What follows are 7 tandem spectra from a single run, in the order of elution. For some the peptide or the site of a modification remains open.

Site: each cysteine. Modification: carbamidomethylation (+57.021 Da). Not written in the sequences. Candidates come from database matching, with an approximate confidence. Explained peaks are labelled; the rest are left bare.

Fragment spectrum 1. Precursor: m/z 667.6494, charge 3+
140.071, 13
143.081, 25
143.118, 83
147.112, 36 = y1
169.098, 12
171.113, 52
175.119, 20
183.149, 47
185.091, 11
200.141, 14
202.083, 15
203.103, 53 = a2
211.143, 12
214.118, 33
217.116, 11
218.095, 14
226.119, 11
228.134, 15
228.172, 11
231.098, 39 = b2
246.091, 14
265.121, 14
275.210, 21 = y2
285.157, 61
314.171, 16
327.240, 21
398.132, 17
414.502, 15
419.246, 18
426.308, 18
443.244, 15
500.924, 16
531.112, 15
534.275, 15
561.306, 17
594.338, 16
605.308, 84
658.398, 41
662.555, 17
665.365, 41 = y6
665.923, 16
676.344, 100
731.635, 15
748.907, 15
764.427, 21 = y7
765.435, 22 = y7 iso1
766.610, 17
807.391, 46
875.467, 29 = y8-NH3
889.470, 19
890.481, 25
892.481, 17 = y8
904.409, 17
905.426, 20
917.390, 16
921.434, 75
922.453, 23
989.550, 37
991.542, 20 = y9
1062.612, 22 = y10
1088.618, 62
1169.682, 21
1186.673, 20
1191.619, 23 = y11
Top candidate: TEENDGYEAVQVGFADKK via the M+1 peak
Posterior probability: 0.98
Competing matches: none
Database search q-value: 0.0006
Order not fixed by the main ion series: T1-E2, E3-Y7, G13-D16

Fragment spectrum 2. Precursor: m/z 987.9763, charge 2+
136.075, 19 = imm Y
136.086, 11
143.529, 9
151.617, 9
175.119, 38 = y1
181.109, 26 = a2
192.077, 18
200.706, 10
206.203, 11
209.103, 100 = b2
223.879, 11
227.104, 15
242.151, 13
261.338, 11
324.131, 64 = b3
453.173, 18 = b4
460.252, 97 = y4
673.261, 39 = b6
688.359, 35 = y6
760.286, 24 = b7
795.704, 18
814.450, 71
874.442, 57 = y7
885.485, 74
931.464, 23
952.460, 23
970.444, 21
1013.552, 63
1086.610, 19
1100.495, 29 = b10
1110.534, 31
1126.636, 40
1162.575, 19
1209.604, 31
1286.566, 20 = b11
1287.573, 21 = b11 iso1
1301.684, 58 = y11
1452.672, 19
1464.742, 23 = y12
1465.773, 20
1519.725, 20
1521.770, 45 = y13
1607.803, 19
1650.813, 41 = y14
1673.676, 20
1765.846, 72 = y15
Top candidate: AHDEGYSQVLWLDGVER via the M+1 peak
Posterior probability: 0.99
Competing matches: none
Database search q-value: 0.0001
Order not fixed by the main ion series: A1-H2, Q8-L10, L12-D13, G14-E16

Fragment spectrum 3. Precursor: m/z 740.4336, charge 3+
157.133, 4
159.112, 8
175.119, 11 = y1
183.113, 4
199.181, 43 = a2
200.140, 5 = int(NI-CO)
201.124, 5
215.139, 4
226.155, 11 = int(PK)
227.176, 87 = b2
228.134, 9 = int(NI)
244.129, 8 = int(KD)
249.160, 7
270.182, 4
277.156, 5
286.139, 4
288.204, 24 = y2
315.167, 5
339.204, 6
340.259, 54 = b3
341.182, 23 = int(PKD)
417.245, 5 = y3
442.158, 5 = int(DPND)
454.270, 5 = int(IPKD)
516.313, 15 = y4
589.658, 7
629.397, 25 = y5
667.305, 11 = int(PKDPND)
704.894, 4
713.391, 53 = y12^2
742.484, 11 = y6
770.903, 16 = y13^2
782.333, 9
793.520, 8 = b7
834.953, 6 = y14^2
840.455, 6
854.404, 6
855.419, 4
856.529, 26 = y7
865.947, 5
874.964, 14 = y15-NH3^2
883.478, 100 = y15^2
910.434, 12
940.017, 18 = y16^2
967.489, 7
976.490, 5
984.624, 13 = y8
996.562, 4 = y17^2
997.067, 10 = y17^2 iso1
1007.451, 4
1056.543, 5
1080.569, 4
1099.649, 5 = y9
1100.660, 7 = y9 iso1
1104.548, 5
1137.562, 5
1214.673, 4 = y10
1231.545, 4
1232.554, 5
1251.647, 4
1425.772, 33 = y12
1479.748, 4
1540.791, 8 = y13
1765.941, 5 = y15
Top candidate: ILLIPKDPNDDKNIIVEIR via the M+1 peak
Posterior probability: 0.99
Competing matches: none
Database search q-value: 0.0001
Order not fixed by the main ion series: P8-N9

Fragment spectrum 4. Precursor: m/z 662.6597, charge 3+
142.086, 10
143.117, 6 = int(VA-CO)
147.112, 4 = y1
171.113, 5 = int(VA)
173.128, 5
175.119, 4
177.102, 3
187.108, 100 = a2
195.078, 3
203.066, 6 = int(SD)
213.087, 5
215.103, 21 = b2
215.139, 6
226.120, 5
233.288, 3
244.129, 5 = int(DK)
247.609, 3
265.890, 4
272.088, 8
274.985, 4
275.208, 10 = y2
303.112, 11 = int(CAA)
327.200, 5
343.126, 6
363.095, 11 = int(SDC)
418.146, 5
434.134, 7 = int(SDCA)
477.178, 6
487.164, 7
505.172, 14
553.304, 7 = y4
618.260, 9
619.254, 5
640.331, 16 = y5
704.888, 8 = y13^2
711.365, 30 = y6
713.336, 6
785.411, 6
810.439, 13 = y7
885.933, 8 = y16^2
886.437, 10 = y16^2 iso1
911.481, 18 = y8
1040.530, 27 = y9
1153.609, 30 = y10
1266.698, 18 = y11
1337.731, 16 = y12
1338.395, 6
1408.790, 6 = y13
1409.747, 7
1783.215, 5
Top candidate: DVSDCAALLETVASYDKK via the M+1 peak
Posterior probability: 0.99
Competing matches: none
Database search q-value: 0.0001
Order not fixed by the main ion series: D1-V2, S3-C5, Y15-D16

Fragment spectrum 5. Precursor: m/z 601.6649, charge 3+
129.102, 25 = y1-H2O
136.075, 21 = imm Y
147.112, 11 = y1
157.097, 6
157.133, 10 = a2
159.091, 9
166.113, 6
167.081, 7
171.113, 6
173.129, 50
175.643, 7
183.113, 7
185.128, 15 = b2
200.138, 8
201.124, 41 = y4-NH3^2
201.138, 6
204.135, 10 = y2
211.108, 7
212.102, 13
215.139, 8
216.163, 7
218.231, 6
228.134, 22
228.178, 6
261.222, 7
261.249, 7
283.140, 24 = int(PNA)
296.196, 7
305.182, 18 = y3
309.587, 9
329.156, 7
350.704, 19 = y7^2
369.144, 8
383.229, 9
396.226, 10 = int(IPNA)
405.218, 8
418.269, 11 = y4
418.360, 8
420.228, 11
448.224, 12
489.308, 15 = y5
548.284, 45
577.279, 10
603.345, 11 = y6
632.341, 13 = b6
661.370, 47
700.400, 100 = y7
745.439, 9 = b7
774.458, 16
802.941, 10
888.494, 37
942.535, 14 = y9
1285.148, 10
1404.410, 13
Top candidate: IAIGYNLDEIPNAITGK via the M+1 peak
Posterior probability: 0.99
Competing matches: none
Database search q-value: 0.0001
Order not fixed by the main ion series: I1-A2, I3-N6, E9-I10

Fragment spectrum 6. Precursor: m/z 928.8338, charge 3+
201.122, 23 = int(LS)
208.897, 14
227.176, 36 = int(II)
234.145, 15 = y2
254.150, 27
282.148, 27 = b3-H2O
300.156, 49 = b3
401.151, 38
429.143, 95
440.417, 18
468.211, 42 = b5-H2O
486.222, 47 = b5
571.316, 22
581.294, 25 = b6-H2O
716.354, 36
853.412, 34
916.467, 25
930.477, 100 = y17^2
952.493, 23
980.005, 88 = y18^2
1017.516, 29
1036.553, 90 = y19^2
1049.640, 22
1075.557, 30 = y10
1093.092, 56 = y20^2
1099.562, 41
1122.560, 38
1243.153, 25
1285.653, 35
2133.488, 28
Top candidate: EGIADIILVGNEEEILSRAEGLDLSK via the M+1 peak
Posterior probability: 0.90
Competing matches: none
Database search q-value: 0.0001
Order not fixed by the main ion series: E1-I3, A4-D5, G10-L16, S17-L24, S25-K26

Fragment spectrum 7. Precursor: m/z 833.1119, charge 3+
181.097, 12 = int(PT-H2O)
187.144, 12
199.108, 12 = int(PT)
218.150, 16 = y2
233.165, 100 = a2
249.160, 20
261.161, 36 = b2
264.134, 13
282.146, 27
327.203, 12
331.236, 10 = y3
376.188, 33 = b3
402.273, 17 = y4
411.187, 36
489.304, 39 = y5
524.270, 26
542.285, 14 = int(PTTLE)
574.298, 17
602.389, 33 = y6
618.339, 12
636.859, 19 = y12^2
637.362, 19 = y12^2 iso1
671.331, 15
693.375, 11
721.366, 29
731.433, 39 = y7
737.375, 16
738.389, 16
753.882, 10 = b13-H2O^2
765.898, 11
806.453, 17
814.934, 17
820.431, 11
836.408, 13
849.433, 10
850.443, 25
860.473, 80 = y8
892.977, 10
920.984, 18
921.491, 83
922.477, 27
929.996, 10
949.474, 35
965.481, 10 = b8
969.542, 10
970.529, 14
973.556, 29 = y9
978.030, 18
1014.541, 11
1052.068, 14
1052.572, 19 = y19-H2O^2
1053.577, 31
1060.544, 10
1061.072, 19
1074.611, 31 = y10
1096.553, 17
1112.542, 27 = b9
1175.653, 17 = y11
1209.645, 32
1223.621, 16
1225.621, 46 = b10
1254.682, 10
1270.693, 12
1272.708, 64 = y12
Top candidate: FLDPPLH(ox)EFLPTTLEEISALAK
Posterior probability: 0.25
Competing matches: FLDPP(ox)LHEFLPTTLEEISALAK (prob. 0.20); FLDP(ox)PLHEFLPTTLEEISALAK (prob. 0.20)

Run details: The study's record names Anaerostipes caccae and Pseudoramibacter alactolyticus. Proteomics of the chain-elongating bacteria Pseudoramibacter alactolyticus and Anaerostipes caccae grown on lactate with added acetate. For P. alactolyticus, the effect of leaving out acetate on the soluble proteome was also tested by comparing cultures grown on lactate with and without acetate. Mid-exponential cell pellets lysed by bead beating in deoxycholate/B-PER, TCA precipitation, reduction/alkylation, trypsin digestion, C18 tip cleanup; label-free nanoLC-MS/MS on Q Exactive, C18, positive mode, Top10 DDA. The sample: material: cells; time: mid-exponential phase. Proteolysis was carried out with trypsin. The mass spectrometer used was Q Exactive, with HCD as the fragmentation method.